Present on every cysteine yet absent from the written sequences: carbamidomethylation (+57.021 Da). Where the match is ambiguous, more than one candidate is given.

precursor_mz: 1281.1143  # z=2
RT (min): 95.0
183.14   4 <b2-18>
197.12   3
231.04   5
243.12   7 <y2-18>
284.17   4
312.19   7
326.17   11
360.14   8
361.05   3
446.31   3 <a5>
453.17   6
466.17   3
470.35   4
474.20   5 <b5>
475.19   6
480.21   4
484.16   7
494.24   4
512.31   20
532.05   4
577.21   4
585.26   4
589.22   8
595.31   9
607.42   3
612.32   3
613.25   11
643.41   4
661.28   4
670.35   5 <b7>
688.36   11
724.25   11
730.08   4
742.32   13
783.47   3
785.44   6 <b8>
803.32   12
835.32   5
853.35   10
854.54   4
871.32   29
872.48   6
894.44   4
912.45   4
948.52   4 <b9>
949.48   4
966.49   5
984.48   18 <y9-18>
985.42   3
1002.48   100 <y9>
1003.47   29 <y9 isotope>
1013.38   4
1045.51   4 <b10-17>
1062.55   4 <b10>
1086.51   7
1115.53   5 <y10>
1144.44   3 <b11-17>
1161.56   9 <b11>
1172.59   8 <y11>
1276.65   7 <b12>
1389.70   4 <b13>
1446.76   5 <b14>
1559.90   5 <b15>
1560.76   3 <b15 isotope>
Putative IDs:
#1 LSSGEPVDYNVDIGIPLDGETEEL - 90%
Mods: none
Formula: C111H173N25O44
Theoretical neutral mass: 2560.2068 Da
Precursor mass error: +2.8 ppm
Explained intensity: 45%
Cleavages seen: 10 of 23
Protein match: Myozenin-1 (MYOZ1, Q9NP98)
Protein's organism: Homo sapiens
Termini: one end was not made by the enzyme

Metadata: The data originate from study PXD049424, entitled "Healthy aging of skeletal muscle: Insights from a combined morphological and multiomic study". Sample organism: Homo sapiens. Experimental condition: material: skeletal muscle biopsy; clinical group: healthy (no neuromuscular disorder); extract: whole tissue protein lysate, tryptic digest. The proteins underwent trypsin digestion. The spectra come from Orbitrap Fusion Lumos, and fragmentation was by HCD. Low-resolution MS/MS; allow 0.5 m/z on fragment masses.